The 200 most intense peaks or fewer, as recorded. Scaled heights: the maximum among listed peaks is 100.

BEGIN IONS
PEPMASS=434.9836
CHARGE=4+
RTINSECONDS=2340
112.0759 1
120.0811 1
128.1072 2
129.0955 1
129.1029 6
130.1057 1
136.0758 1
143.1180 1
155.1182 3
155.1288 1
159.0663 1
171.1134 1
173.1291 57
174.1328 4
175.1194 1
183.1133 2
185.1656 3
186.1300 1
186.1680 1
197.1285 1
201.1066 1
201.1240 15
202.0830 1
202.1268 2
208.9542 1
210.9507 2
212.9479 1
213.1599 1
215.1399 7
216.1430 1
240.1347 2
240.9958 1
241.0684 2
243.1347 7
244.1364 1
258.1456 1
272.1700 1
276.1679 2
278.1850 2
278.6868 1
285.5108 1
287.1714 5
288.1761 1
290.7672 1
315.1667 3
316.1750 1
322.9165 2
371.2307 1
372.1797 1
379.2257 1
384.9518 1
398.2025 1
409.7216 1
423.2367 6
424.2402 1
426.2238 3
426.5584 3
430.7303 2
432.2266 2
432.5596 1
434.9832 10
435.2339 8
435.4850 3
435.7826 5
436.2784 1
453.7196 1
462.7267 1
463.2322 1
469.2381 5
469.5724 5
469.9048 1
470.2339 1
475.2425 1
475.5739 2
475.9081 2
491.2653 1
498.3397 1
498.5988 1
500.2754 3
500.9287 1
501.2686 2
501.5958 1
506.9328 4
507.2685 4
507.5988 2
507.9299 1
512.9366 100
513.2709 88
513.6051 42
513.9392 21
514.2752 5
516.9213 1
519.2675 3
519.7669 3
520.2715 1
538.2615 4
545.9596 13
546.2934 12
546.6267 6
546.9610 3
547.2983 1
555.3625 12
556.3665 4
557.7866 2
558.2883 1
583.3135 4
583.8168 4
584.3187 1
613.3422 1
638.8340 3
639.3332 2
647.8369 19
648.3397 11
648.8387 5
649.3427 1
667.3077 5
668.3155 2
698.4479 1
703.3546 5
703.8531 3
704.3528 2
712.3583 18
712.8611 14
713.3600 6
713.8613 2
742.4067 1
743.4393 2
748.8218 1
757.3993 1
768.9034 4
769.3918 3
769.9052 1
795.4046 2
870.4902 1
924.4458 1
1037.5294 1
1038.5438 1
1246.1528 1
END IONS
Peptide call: TVLEEKLEKEDFTR (0.99)
Modified residues: none; Error: +3.5 ppm; Bonds covered: 13 of 13; Protein match: Interferon beta (IFNB1, P01574); Location: 121-134; Protein's organism: Homo sapiens; Stretches of unproven order: none
Matched peaks:
- F immonium, 120.0811
- a2, 173.1291
- a2 isotope, 174.1328
- y1, 175.1194
- b2-H2O, 183.1133
- int VL-CO, 185.1656
- int VL-CO isotope, 186.1680
- b2, 201.1240
- b2 isotope, 202.1268
- int VL, 213.1599
- int LE-CO, 215.1399
- int LE-CO isotope, 216.1430
- int EK-H2O, 240.1347
- int LE, 243.1347
- int LE isotope, 244.1364
- int EK, 258.1456
- y2, 276.1679
- int EKL, 371.2307
- int LEE, 372.1797
- y12(4+), 384.9518
- y6(2+), 398.2025
- y13(4+), 409.7216
- y3, 423.2367
- y3 isotope, 424.2402
- prec-NH3(4+), 430.7303
- y10(3+), 432.2266
- y10(3+) isotope, 432.5596
- prec(4+), 434.9832
- prec(4+) isotope, 435.2339
- prec(4+) 2nd isotope, 435.4850
- y7-H2O(2+), 453.7196
- y7(2+), 462.7267
- y7(2+) isotope, 463.2322
- y11(3+), 475.2425
- int LEEK, 500.2754
- y12(3+), 512.9366
- y12(3+) isotope, 513.2709
- y12(3+) 2nd isotope, 513.6051
- y12(3+) 3rd isotope, 513.9392
- y8(2+), 519.2675
- y8(2+) isotope, 519.7669
- y8(2+) 2nd isotope, 520.2715
- y4, 538.2615
- y13(3+), 545.9596
- y13(3+) isotope, 546.2934
- y13(3+) 2nd isotope, 546.6267
- y13(3+) 3rd isotope, 546.9610
- y9(2+), 583.3135
- y9(2+) isotope, 583.8168
- y9(2+) 2nd isotope, 584.3187
- y10-H2O(2+), 638.8340
- y10-H2O(2+) isotope, 639.3332
- y10(2+), 647.8369
- y10(2+) isotope, 648.3397
- y10(2+) 2nd isotope, 648.8387
- y10(2+) 3rd isotope, 649.3427
- y5, 667.3077
- y5 isotope, 668.3155
- y11-H2O(2+), 703.3546
- y11-H2O(2+) isotope, 703.8531
- y11-H2O(2+) 2nd isotope, 704.3528
- y11(2+), 712.3583
- y11(2+) isotope, 712.8611
- y11(2+) 2nd isotope, 713.3600
- y11(2+) 3rd isotope, 713.8613
- y12(2+), 768.9034
- y6, 795.4046
- y7, 924.4458
- y8, 1037.5294

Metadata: Sample: Homo sapiens. Protease for the digest: trypsin. The technique used to fragment the peptides was HCD.